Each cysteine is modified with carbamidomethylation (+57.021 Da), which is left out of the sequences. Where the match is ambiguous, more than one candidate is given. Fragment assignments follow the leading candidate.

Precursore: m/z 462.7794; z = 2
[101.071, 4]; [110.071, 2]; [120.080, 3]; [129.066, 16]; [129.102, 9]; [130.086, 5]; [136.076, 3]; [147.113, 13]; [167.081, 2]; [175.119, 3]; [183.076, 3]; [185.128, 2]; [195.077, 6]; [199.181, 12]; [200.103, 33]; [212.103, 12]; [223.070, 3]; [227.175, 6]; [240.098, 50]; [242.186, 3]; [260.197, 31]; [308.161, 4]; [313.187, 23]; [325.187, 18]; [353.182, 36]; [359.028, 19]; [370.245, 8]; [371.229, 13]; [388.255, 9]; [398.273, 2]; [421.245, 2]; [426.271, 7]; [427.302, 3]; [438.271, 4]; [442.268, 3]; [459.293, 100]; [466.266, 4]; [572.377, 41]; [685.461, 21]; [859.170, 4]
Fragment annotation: 147.113: y_1, 260.197: y_2, 388.255: y_3, 459.293: y_4, 572.377: y_5, 685.461: y_6, 240.098: b_2, 353.182: b_3, 466.266: b_4, 129.102: y_1-H2O, 130.086: y_1-NH3, 242.186: y_2-H2O, 370.245: y_3-H2O, 371.229: y_3-NH3, 442.268: y_4-NH3, 223.070: b_2-NH3, 212.103: a_2, 325.187: a_3, 438.271: a_4, 185.128: internal IA, 199.181: internal LI-CO, 200.103: internal AQ, 227.175: internal LI, 313.187: internal IAQ, 426.271: internal QLIA, 101.071: immonium Q
Candidate: [Gln->pyro-Glu]-QQLIAQIK (very high)
Calculated monoisotopic mass: 923.5440 Da | Bonds covered: 6 of 7 | Residues the ladder does not order: Q1-Q2

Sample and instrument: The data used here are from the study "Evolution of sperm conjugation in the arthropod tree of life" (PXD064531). Experimental condition: organism: Cuerna striata; material: spermatostyles (pooled from several males); extract: SDS-PAGE gel slice, in-gel tryptic digest; fraction: gel slice 2. The digest was prepared with trypsin. The mass spectrometer used for acquisition was Orbitrap Fusion Lumos.